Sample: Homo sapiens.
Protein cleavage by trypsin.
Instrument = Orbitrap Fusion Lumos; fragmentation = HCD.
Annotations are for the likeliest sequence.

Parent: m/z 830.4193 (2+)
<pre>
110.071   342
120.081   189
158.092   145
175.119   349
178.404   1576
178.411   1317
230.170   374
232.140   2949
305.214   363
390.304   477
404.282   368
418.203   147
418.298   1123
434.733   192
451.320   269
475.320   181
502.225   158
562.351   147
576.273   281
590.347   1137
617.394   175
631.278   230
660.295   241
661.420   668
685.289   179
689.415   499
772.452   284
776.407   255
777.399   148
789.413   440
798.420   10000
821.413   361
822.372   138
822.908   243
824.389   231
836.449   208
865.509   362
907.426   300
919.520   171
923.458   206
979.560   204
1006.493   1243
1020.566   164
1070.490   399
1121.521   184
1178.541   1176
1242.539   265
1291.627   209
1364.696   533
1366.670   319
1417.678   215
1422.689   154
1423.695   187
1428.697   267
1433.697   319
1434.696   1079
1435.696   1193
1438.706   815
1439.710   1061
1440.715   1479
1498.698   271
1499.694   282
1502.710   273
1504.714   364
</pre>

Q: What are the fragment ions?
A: 120.081 [immonium F] | 158.092 [y1-17] | 175.119 [y1] | 232.140 [y2] | 305.214 [whole tag] | 390.304 [a1] | 418.203 [y4] | 418.298 [b1] | 475.320 [b2] | 502.225 [y5-17] | 562.351 [a3] | 576.273 [y6] | 590.347 [b3] | 660.295 [y7-17] | 661.420 [a4] | 689.415 [b4] | 772.452 [b5-64] | 798.420 [precursor-64^2] | 821.413 [precursor-18^2] | 824.389 [y8] | 836.449 [b5] | 907.426 [y9-64] | 919.520 [b6-64] | 1006.493 [y10-64] | 1020.566 [b7-64] | 1070.490 [y10] | 1121.521 [y11-64] | 1178.541 [y12-64] | 1242.539 [y12] | 1364.696 [b11-64] | 1428.697 [b11]

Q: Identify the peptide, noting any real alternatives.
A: [TMTpro]-IGDVM[Oxidation]FTGTADGR
Assignment confidence: secure, 99%
Lower-ranked matches: n/a